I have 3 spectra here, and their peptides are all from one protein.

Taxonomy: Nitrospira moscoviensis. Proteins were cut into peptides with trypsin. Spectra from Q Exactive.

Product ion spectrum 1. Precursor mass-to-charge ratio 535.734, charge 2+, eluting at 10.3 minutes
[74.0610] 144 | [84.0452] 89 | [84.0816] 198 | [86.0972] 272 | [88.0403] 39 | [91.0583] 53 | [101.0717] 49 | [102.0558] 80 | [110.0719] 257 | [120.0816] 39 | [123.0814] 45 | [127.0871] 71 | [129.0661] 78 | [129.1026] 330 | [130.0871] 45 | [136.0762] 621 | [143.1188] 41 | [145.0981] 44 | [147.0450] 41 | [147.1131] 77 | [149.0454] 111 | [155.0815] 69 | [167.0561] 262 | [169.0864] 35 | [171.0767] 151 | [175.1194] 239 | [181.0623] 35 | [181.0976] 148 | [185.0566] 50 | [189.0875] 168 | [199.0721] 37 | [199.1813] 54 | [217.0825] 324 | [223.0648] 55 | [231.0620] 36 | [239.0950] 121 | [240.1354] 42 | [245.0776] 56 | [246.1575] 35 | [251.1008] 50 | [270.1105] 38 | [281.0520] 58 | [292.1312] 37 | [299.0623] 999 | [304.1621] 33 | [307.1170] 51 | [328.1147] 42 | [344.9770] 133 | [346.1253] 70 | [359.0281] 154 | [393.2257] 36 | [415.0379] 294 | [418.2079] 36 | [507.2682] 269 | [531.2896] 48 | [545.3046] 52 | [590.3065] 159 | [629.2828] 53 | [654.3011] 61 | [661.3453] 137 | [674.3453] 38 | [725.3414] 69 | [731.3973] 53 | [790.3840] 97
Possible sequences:
1. TDEAM[+15.9949]GGFAR | confident
Labelled peaks:
- b2, 217.0825
- y5, 507.2682
- y1, 175.1194
- a2, 189.0875
- y6-CH4SO, 590.3065
- a1, 74.0610
- y7-CH4SO, 661.3453
- y8-CH4SO, 790.3840
- Imm-E-H2O, 84.0452
- Imm-E, 102.0558
- b3, 346.1253
- y7, 725.3414
- y6, 654.3011
- b3-H2O, 328.1147
- Imm-D, 88.0403
- Imm-F, 120.0816
- b2-H2O, 199.0721
- y3, 393.2257
- y2, 246.1575

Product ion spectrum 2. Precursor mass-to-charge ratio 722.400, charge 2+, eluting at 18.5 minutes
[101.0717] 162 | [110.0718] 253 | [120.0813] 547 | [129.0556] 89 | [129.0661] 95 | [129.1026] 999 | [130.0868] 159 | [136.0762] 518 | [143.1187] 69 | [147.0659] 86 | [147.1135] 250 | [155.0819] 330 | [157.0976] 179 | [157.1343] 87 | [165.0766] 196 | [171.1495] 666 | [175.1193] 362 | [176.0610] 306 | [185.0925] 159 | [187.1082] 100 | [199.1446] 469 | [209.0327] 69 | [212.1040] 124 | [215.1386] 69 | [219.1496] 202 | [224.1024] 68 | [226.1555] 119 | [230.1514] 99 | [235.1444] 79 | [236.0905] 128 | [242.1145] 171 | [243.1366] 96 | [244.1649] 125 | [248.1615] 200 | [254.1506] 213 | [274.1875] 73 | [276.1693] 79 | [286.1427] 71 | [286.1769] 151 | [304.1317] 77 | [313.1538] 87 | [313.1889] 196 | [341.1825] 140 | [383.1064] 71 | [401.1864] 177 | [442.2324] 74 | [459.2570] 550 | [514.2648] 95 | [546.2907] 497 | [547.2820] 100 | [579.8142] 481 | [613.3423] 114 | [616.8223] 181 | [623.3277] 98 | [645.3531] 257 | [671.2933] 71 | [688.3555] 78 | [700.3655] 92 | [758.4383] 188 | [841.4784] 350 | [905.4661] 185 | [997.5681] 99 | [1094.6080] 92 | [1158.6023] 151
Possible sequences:
1. VVSPGVM[+15.9949]IVSPNTK | confident
Labelled peaks:
- y1-H2O, 129.1026
- a2, 171.1495
- y4, 459.2570
- y5, 546.2907
- y11^2+, 579.8142
- b2, 199.1446
- y8-CH4SO, 841.4784
- y6, 645.3531
- y1, 147.1135
- PGV internal, 254.1506
- y2, 248.1615
- y7, 758.4383
- y8, 905.4661
- PGVM[+15.9949] internal, 401.1864
- SPG internal, 242.1145
- y1-NH3, 130.0868
- b3, 286.1769
- y11, 1158.6023
- VSPG internal, 341.1825
- PGVM[+15.9949]IV internal, 613.3423
- y2-H2O, 230.1514
- y10-CH4SO, 997.5681
- y12^2+, 623.3277
- PNT internal, 313.1538
- GVM[+15.9949] internal, 304.1317
- y4-NH3, 442.2324
- SPG-H2O internal, 224.1024

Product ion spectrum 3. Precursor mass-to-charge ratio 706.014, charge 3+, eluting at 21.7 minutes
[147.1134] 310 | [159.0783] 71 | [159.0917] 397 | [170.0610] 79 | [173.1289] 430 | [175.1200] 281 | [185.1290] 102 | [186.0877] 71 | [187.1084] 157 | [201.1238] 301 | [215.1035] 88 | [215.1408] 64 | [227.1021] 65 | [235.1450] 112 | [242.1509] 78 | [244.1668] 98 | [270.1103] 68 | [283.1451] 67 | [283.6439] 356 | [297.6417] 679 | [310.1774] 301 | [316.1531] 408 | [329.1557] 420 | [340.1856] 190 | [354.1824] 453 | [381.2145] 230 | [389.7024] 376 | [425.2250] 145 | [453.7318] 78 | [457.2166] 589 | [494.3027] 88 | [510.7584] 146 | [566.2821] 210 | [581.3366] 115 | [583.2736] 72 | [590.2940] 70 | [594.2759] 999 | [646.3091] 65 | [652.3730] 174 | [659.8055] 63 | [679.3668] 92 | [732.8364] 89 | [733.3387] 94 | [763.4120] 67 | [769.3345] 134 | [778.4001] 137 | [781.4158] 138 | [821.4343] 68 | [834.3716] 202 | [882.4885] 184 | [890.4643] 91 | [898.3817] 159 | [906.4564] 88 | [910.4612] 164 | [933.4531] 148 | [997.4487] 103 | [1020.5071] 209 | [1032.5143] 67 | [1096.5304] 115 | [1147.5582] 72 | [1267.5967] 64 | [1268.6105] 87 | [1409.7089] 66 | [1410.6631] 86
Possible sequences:
1. RGDQHLAAGNWEEASLAYK | confident
Labelled peaks:
- b5, 594.2759
- b5^2+, 297.6417
- b4, 457.2166
- b6^2+, 354.1824
- SL-CO internal, 173.1289
- b3, 329.1557
- Imm-W, 159.0917
- b7^2+, 389.7024
- y1, 147.1134
- SL internal, 201.1238
- y2, 310.1774
- y3, 381.2145
- a5, 566.2821
- b10, 1020.5071
- y6, 652.3730
- y8, 910.4612
- b10^2+, 510.7584
- b8^2+, 425.2250
- y7, 781.4158
- b7, 778.4001
- y5, 581.3366
- y9, 1096.5304
- LA internal, 185.1290
- b13^2+ isotope, 733.3387
- b13^2+, 732.8364
- y4, 494.3027
- b9, 906.4564
- y11 isotope, 1268.6105
- b9^2+, 453.7318
- AS internal, 159.0783
- y7-H2O, 763.4120
- y11, 1267.5967
- b12-NH3^2+, 659.8055

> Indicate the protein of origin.
Putative General secretion pathway protein D (NITMOv2_3369, A0A0K2GFN2).

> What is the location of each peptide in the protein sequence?
RGDQHLAAGNWEEASLAYK (38-56), TDEAMGGFAR (145-154), VVSPGVMIVSPNTK (250-263).

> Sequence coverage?
The peptides include 43 of the 770 residues of the protein (6%).